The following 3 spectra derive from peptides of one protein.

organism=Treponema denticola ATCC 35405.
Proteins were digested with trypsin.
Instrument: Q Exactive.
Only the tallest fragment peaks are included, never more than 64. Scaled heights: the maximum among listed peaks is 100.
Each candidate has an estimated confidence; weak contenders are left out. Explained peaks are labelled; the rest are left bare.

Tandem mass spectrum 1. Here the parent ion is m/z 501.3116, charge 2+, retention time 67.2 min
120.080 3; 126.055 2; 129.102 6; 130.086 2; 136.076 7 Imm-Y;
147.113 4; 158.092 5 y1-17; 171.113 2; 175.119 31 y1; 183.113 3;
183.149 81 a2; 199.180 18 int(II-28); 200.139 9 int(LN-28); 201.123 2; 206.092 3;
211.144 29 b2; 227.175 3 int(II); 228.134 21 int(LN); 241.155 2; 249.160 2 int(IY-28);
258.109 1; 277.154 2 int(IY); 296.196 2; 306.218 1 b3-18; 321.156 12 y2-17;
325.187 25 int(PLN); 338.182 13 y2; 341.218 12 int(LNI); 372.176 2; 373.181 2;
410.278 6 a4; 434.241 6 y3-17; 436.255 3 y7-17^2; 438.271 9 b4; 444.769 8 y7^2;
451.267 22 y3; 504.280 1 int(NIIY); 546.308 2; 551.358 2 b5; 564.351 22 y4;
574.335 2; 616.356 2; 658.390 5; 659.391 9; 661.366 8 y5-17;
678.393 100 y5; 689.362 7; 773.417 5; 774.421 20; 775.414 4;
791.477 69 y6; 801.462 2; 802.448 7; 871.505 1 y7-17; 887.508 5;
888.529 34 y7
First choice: IPLNIIYR - very high

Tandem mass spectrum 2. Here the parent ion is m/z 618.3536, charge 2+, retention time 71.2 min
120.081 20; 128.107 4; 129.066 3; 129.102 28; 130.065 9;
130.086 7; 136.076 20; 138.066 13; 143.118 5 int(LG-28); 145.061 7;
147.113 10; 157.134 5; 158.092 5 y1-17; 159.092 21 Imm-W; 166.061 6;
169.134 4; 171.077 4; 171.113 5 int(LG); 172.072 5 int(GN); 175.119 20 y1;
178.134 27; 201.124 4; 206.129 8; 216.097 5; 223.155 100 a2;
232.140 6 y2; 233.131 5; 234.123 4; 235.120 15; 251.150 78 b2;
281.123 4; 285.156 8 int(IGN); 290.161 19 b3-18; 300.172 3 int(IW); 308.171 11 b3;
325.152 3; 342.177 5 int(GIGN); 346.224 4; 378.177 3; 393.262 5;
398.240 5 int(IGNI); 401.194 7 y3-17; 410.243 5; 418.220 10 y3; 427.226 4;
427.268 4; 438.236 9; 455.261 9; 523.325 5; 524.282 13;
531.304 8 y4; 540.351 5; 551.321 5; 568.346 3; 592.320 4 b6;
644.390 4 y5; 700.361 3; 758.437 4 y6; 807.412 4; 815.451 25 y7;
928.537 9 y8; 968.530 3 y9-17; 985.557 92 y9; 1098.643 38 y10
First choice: HLGIGNIIWGR - very high

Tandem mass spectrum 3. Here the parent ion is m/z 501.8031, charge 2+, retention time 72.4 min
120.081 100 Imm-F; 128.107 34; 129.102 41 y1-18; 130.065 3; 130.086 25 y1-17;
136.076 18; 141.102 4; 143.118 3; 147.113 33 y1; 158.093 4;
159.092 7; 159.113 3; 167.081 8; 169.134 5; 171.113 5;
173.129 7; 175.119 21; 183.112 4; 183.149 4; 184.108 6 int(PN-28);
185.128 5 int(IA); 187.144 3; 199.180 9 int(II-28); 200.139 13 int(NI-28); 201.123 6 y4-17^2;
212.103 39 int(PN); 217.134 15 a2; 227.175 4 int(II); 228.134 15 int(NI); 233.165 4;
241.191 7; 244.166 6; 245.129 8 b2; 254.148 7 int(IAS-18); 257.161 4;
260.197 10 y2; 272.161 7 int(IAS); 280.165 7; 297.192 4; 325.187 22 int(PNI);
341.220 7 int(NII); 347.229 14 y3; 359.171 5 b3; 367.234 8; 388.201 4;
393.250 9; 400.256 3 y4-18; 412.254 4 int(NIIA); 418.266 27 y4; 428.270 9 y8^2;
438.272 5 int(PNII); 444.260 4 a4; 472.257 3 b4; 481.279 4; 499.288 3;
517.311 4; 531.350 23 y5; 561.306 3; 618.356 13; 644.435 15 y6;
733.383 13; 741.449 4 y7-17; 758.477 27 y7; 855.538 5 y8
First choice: FPNIIASIK - very high

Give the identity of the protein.
Uncharacterized protein (TDE_1489, Q73ML9).

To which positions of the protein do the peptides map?
HLGIGNIIWGR (68-78), FPNIIASIK (159-167), IPLNIIYR (204-211).

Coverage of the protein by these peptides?
That is 28 of 280 residues, so 10%.